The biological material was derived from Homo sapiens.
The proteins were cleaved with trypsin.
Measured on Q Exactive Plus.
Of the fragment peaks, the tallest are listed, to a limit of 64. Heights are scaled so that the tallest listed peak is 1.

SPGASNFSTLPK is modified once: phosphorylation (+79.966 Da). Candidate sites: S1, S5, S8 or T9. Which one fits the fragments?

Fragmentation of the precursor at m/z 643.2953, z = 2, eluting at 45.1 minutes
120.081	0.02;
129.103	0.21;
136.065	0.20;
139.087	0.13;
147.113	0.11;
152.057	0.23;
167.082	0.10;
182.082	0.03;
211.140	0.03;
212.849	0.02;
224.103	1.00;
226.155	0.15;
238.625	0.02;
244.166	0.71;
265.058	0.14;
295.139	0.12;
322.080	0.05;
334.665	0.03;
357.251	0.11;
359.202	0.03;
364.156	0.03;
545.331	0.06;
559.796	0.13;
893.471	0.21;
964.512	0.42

The site is S1, and the peptide is written S(+79.97)PGASNFSTLPK. The signal assigned to b2 at 265.058, y8 at 893.471 and y9 at 964.512 is compatible with S1 and not with S5. b2 at 265.058, y8 at 893.471 and y9 at 964.512: consistent with S1, not with S8. On the basis of b2 at 265.058, y8 at 893.471 and y9 at 964.512, the site that fits is S1, not T9.

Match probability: 99%
Ion assignments:
120.081 → F immonium
129.103 → y1-H2O
147.113 → y1
167.082 → b2-H3PO4
224.103 → b3-H3PO4
226.155 → y2-H2O
244.166 → y2
265.058 → b2
295.139 → b4-H3PO4
322.080 → b3
357.251 → y3
545.331 → y5
559.796 → y11++
893.471 → y8
964.512 → y9